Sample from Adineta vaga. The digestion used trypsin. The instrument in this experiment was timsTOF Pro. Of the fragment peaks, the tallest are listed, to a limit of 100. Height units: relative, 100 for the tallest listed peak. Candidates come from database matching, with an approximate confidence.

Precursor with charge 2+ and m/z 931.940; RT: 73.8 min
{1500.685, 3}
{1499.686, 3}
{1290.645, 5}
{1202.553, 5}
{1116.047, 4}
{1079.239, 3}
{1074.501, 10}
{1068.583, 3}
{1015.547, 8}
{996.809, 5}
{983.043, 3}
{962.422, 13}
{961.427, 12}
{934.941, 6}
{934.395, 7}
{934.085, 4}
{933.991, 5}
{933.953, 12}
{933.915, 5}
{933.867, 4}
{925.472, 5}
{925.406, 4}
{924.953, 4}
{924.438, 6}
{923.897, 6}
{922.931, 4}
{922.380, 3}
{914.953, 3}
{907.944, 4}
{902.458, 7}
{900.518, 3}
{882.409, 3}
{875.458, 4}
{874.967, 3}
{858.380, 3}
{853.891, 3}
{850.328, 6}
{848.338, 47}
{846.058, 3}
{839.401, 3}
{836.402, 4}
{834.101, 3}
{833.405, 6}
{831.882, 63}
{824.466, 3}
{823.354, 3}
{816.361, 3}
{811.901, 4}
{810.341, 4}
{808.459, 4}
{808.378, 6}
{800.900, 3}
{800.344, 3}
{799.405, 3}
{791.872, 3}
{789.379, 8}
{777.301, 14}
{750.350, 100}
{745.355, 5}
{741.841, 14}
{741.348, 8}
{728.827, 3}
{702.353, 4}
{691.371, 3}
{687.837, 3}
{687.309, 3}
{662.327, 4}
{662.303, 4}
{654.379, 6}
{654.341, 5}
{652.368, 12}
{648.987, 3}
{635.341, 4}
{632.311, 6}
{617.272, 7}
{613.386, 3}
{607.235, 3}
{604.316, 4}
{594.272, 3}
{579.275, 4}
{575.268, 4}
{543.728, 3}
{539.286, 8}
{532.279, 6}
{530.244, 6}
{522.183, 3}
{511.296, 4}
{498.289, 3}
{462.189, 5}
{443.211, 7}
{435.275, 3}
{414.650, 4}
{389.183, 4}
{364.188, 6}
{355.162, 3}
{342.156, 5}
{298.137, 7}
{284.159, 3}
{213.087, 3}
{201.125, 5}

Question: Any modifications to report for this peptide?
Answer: Yes. Mods: carbamidomethylation on C11.

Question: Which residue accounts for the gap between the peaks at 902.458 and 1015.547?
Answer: The observed gap, 113.089, agrees with the residue mass of leucine or isoleucine (L/I), 113.084.

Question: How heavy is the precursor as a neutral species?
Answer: The expression (m/z − 1.00728) × 2 evaluates to 1861.865 Da.

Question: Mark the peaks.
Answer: 201.13 (b2); 342.16 (y2); 364.19 (b3); 443.21 (y3); 530.24 (y4); 532.28 (b5); 539.29 (int. PAEQL); 617.27 (y5); 652.37 (int. PAEQLL); 741.35 (y13-H2O²⁺); 741.84 (y13-NH3²⁺); 750.35 (y13²⁺); 777.30 (y6); 789.38 (b7); 823.35 (y14-NH3²⁺); 831.88 (y14²⁺); 848.34 (y7); 902.46 (b8); 922.93 (p-H2O²⁺); 961.43 (y8); 962.42 (y8 M+1); 1015.55 (b9); 1068.58 (b10-H2O); 1074.50 (y9); 1202.55 (y10); 1499.69 (y13); 1500.69 (y13 M+1)

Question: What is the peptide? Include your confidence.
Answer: TVYPAEQLLAC(+57.02)SSTWH
ID confidence: 0.99